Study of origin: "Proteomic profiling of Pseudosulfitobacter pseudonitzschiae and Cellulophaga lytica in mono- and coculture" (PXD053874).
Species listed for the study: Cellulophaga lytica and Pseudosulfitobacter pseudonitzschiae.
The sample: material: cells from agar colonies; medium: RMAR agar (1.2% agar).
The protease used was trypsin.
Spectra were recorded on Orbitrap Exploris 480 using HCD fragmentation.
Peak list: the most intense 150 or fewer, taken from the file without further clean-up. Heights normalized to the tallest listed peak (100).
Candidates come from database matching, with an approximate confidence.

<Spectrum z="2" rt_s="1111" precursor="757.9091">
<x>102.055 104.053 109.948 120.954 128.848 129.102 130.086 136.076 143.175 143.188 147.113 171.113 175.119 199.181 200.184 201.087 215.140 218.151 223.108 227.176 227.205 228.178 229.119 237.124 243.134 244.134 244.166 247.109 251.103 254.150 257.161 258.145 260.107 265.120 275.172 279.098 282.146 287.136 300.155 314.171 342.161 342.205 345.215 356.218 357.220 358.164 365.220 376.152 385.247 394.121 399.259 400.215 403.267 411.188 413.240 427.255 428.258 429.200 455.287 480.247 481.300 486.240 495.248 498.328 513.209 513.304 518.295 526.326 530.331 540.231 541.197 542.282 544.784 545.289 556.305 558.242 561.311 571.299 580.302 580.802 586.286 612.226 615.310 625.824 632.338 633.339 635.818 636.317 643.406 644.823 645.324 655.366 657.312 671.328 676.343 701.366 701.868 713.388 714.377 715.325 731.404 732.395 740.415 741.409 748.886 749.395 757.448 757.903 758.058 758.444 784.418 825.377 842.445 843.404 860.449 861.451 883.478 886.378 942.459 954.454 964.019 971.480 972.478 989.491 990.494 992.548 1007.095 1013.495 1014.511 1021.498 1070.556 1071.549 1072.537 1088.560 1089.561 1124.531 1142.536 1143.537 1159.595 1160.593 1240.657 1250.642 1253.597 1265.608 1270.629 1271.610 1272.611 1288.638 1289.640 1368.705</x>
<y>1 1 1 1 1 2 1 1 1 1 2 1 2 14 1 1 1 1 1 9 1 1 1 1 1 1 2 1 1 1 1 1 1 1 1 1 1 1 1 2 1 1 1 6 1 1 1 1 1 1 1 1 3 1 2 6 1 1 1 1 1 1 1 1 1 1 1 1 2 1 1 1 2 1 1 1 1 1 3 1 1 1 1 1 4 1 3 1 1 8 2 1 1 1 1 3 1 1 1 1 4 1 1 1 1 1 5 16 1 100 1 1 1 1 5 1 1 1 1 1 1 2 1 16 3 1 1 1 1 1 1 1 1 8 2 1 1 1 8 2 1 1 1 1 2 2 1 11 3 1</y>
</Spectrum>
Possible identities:
1. LIEAVEEVNDKQK (99%)
Modifications: none; Theoretical neutral mass: 1513.7988 Da; Error: +3.2 ppm; Matched intensity: 55%; Bond coverage: 12 of 12; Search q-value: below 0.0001
Peak identities:
102.055: immonium E
129.102: y1-H2O
130.086: y1-NH3
147.113: y1
171.113: internal-AV
199.181: a2
200.184: a2 iso1
201.087: internal-EA
215.140: internal-IE-CO
227.176: b2
228.178: b2 iso1
229.119: internal-VE
243.134: internal-IE
257.161: y2-H2O
258.145: y2-NH3
275.172: y2
282.146: internal-EAV-H2O
300.155: internal-EAV
314.171: internal-IEA
356.218: b3
357.220: b3 iso1
358.164: internal-VEE
399.259: a4
403.267: y3
413.240: internal-IEAV
427.255: b4
428.258: b4 iso1
429.200: internal-EAVE
486.240: y8-H2O++
495.248: y8++
498.328: a5
518.295: y4
526.326: b5
544.784: y9++
545.289: y9++ iso1
571.299: y10-H2O++
580.302: y10++
580.802: y10++ iso1
615.310: y5-NH3
632.338: y5
633.339: y5 iso1
635.818: y11-H2O++
636.317: y11-H2O++ iso1
644.823: y11++
645.324: y11++ iso1
655.366: b6
676.343: b12-NH3++
701.366: y12++
701.868: y12++ iso1
713.388: y6-H2O
714.377: y6-NH3
731.404: y6
757.903: parent++
842.445: y7-H2O
860.449: y7
861.451: y7 iso1
883.478: b8
971.480: y8-H2O
972.478: y8-H2O iso1
989.491: y8
990.494: y8 iso1
1070.556: y9-H2O
1088.560: y9
1089.561: y9 iso1
1159.595: y10
1160.593: y10 iso1
1270.629: y11-H2O
1271.610: y11-NH3
1272.611: y11-NH3 iso1
1288.638: y11
1289.640: y11 iso1
1368.705: b12